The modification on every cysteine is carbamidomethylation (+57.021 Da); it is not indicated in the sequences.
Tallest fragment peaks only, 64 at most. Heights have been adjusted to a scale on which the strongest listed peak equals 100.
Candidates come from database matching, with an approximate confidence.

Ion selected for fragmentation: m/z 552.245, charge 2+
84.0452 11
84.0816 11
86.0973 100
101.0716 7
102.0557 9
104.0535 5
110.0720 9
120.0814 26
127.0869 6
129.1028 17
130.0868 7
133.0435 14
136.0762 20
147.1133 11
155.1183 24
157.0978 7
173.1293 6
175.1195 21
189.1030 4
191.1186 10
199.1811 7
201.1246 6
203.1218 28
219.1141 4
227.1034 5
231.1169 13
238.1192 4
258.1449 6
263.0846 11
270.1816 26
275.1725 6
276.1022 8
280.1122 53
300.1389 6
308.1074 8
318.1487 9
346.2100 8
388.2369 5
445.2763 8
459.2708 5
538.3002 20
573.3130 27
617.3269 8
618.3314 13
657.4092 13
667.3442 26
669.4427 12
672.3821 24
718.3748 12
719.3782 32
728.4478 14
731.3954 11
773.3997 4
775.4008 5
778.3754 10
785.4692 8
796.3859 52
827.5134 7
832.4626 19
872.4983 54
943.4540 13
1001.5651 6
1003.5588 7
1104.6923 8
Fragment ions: 175.1195 is y(1) +R | 538.3002 is y(4) +SYL | 667.3442 is y(5) +E | 796.3859 is y(6) +E | 943.4540 is y(7) +F | 308.1074 is b(2) +CF | 778.3754 is y(6)-H2O | 133.0435 is a(1) | 280.1122 is a(2) | 84.0452 is immonium E-H2O | 86.0973 is immonium L/I | 102.0557 is immonium E | 120.0814 is immonium F | 136.0762 is immonium Y
Sequences that fit: {"CFEESYLR": "99%"}
Elemental formula: C48H70N12O16S
Bond coverage: 5 of 7
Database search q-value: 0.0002
Measured neutral mass: 1102.475 Da
Order not shown by the fragments: S5-L7

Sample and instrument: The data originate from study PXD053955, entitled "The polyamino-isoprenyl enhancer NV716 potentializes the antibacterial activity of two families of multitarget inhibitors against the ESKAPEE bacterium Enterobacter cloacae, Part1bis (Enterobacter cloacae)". Sample organism: Enterobacter cloacae. The study tests whether the membrane-permeabilizing enhancer NV716 lets oxadiazolone (OX) and cyclipostin/cyclophostin (CyC) inhibitors act on Enterobacter cloacae. It identifies their protein targets by click-chemistry activity-based protein profiling. Cultures were treated with alkyne probes iBPyneOX or CyC32yne plus NV716, or DMSO plus NV716 as the control. Biotin-clicked proteins were enriched on streptavidin and compared by label-free quantification. Sample details: strain: ATCC 23355; material: cell lysate; extract: streptavidin enrichment of click-labelled proteins. The protein sample was treated with trypsin for digestion. Spectra were acquired on Q Exactive Plus. The software merged each recognised isotope cluster into one peak at charge 1.